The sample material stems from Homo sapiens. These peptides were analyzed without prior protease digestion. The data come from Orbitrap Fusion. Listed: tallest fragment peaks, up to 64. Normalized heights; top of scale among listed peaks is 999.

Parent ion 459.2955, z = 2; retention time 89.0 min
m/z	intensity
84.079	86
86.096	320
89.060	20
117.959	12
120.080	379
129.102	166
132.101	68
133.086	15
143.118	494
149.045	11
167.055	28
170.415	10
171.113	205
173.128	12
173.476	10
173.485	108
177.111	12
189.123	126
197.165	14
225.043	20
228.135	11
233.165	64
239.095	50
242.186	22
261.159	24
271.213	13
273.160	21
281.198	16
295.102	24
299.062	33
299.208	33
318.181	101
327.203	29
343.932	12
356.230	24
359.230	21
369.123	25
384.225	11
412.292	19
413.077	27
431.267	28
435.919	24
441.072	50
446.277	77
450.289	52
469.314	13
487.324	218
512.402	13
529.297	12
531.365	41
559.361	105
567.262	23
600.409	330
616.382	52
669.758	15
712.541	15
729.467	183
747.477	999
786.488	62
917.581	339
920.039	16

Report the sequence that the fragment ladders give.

The precursor has m/z 459.2955 and charge 2+, which gives a neutral mass of 916.576 Da.

With water plus a proton (19.018) as the starting point, the y ladder from the C-terminus reads:
y1 132.101: +113.083 = L/I
y2 189.123: +57.022 = G
y4 359.230: +170.107 = perhaps A + V, or G + L/I (order unknown)
y5 487.324: +128.094 = K
y6 600.409: +113.085 = L/I
y7 747.477: +147.068 = F
From the last y ion to the intact peptide (MH+): 170.11 = perhaps A + V, or G + L/I (order unknown)

b series, read from the N-terminus, starting from a proton (1.007):
b2 171.113: +170.106 = perhaps A + V, or G + L/I (order unknown)
b3 318.181: +147.068 = F
b4 431.267: +113.086 = L/I
b5 559.361: +128.094 = K
b6 616.382: +57.021 = G
b7 729.467: +113.085 = L/I
b8 786.488: +57.021 = G
The last b ion falls 113.09 short of MH+ minus water, which corresponds to L/I

These steps get as far as [170.106]FLKGLGL, leaving the gaps open. Mass does not tell L from I, so L stands for either.

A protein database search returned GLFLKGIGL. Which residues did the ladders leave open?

GL weighs 170.106, for the gap of 170.106.
The whole peptide comes to 916.575 Da, against 916.576 measured.

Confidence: 99%
Labelled peaks: [(132.101, "y1"), (189.123, "y2"), (359.230, "y4"), (487.324, "y5"), (600.409, "y6"), (747.477, "y7"), (171.113, "b2"), (318.181, "b3"), (431.267, "b4"), (559.361, "b5"), (616.382, "b6"), (729.467, "b7"), (786.488, "b8"), (356.230, "b7-H2O(2+)"), (143.118, "a2"), (531.365, "a5"), (450.289, "precursor-H2O(2+)"), (917.581, "precursor"), (228.135, "GIG internal"), (233.165, "LF-CO internal"), (242.186, "LK internal"), (261.159, "LF internal"), (299.208, "LKG internal"), (412.292, "LKGI internal"), (446.277, "FLKG internal"), (84.079, "K-NH3 immonium"), (86.096, "L/I immonium"), (120.080, "F immonium")]